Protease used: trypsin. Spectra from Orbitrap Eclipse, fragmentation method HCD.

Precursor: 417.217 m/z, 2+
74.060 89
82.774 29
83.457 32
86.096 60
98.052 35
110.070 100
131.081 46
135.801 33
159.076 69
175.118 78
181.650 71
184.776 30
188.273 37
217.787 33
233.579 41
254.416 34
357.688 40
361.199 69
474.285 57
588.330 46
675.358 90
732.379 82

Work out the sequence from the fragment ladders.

The neutral mass of the precursor (m/z 417.217, 2+) is 832.419 Da.

Stepping through the y ions from the C-terminus, beginning from water plus a proton (19.018):
y1 175.118: +156.100 = R
y2 361.199: +186.081 = W
y3 474.285: +113.086 = L/I
y4 588.330: +114.045 = N
y5 675.358: +87.028 = S
y6 732.379: +57.021 = G
MH+ minus the last y ion: 101.05 = T

So the match is TGSNLWR, and its mass works out to 832.419 Da. Caveat: nothing in these steps tells L from I.

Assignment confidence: 99%
Assignments:
a1 74.060
imm L/I 86.096
a2 131.081
b2 159.076
y1 175.118
y6-H2O²⁺ 357.688
y2 361.199
y3 474.285
y4 588.330
y5 675.358
y6 732.379